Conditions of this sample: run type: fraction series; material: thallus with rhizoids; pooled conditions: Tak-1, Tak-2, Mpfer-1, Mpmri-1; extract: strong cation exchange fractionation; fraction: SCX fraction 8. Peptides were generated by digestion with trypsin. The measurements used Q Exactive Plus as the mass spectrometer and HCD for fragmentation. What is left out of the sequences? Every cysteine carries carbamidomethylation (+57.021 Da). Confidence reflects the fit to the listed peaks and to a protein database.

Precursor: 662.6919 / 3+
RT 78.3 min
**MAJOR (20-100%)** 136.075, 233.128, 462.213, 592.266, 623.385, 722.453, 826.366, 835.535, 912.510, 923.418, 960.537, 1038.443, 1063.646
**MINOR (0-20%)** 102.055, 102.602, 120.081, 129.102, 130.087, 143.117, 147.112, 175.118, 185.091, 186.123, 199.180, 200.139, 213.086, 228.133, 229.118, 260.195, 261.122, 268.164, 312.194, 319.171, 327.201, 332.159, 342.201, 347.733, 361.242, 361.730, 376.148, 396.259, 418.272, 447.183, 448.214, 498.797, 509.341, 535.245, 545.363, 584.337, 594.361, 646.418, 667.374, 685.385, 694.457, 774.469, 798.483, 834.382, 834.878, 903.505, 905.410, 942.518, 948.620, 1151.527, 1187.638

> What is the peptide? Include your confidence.
1. KPAVINVIIDPYAGSESGR | 99%

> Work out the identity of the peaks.
102.06: imm(E), 136.08: imm(Y), 175.12: y1, 185.09: int. DP-CO, 200.14: int. IN-CO, 213.09: int. DP, 228.13: int. IN, 229.12: int. ID, 233.13: int. PY-CO, 261.12: int. PY, 268.16: int. PAV, 312.19: b6++, 319.17: y3, 327.20: int. VIN, 332.16: y7++, 342.20: int. IID, 361.73: b7++, 376.15: int. DPY, 396.26: b4, 418.27: b8++, 447.18: int. DPYA, 448.21: y4, 462.21: y9++, 509.34: b5, 535.25: y5, 592.27: y6, 594.36: int. PAVINV, 623.39: b6, 694.46: a7, 722.45: b7, 826.37: y8, 835.54: b8, 905.41: y9-H2O, 923.42: y9, 948.62: b9, 1038.44: y10, 1063.65: b10, 1151.53: y11